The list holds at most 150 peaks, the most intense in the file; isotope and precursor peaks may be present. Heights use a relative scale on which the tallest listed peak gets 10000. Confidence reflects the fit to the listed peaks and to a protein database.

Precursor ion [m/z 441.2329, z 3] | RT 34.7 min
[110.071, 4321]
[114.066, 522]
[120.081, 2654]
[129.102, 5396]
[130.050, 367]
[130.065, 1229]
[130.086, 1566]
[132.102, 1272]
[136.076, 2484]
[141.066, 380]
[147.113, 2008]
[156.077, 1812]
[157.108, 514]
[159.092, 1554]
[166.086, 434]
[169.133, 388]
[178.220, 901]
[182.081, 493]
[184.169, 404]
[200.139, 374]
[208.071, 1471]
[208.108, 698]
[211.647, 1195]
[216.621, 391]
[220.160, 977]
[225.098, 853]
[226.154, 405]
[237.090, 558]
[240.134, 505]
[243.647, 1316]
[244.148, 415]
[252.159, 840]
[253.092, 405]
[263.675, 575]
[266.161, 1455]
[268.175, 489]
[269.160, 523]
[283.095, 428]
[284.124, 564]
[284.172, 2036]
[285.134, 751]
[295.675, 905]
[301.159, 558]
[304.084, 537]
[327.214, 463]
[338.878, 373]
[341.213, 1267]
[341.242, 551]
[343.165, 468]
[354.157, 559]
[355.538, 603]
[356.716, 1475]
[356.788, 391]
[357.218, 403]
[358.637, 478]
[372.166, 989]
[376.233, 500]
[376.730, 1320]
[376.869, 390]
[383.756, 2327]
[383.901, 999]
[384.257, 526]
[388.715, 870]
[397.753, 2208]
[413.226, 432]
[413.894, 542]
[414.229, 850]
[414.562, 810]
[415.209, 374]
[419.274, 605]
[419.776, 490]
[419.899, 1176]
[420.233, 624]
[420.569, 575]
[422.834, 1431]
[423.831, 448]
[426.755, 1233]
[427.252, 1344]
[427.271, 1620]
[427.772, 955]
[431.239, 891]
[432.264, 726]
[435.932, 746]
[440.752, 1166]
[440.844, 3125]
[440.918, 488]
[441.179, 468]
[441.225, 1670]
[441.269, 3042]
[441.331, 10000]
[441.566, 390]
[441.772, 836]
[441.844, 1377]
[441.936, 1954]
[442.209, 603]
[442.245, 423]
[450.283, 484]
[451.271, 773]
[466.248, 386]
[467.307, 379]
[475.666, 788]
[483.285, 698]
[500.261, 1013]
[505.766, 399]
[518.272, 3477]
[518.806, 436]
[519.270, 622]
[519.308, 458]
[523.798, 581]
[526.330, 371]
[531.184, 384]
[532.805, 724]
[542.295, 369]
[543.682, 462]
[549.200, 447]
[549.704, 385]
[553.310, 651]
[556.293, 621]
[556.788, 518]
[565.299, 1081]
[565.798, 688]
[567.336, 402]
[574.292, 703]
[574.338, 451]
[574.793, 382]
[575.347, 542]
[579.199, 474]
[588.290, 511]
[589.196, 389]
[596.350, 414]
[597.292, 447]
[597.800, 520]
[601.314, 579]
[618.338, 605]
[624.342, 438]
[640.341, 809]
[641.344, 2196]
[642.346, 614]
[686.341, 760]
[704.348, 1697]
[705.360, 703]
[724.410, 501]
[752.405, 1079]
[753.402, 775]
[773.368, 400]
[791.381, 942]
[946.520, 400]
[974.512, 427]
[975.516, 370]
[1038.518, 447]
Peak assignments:
ion	m/z
H immonium	110.071
F immonium	120.081
y1-H2O	129.102
y1-NH3	130.086
y1	147.113
W immonium	159.092
b3-NH3²⁺	208.108
b3²⁺	216.621
y2-H2O	266.161
b2-NH3	268.175
y2	284.172
b5-NH3²⁺	301.159
int SFH-H2O	354.157
int SFH	372.166
y3-H2O	413.226
b3-H2O	414.229
b3-NH3	415.209
prec-CH4SO³⁺	419.899
prec-CH4SO³⁺ 13C	420.233
prec-CH4SO³⁺ 13C2	420.569
y3	431.239
b4-CH4SO	467.307
y4-H2O	500.261
y4	518.272
y9-CH4SO²⁺	565.299
y9-CH4SO²⁺ 13C	565.798
b9²⁺	588.290
y9²⁺	597.292
y9²⁺ 13C	597.800
b5-NH3	601.314
b5	618.338
y5-H2O	686.341
y5	704.348
y6-H2O	773.368
y6	791.381
b8-CH4SO	974.512
b8-CH4SO 13C	975.516
b8	1038.518
Top hit: KRM[Oxidation]VSWSFHK, probability 0.99
PTMs: oxidation on M3
Error: +0.6 ppm
Intensity explained: 31%
Backbone bonds with an ion: 8 of 9
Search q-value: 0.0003
Protein: Fibrinogen beta chain (FGB, P02675)
Residues: 2-11
Species: Homo sapiens
Order taken from the database: R2-M3

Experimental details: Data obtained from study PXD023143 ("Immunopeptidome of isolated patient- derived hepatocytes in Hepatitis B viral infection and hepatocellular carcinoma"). Source species: Homo sapiens. Recorded for this sample: extract: HLA-I bound peptides (immunoprecipitation). Proteolytic digestion was not part of the sample preparation. Tandem mass spectra were obtained on Orbitrap Fusion Lumos by means of HCD fragmentation.